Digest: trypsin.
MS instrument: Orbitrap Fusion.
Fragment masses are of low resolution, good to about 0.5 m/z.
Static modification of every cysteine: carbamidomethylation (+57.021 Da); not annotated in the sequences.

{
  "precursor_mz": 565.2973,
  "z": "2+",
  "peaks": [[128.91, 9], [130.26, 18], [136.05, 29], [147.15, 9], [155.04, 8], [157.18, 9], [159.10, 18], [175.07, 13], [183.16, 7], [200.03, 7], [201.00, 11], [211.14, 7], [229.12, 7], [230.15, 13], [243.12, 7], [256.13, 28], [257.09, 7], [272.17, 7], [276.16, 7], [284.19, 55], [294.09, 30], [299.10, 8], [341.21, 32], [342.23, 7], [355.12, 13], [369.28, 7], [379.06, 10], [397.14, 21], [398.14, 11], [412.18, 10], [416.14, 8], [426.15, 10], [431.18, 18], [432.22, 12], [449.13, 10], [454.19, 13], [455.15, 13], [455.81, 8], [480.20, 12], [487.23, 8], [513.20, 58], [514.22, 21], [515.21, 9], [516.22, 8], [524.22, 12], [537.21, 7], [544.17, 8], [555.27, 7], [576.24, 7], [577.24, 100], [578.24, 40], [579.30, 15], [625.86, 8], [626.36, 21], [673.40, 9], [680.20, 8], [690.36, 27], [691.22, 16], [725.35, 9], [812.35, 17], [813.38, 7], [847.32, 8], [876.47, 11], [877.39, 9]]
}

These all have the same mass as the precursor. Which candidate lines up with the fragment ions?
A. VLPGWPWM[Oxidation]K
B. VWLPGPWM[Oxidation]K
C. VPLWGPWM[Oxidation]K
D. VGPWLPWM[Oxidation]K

Choice D, VGPWLPWM[Oxidation]K. b and y ions with a match: 5 for A, 5 for B, 5 for C and 9 for D.

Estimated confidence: almost certain, 99%
Ions assigned: 147.15 (y1), 294.09 (y2), 480.20 (y3), 577.24 (y4), 690.36 (y5), 876.47 (y6), 487.23 (y7++), 157.18 (b2), 276.16 (y2-H2O), 159.10 (immonium W), 578.24 (y4 M+1)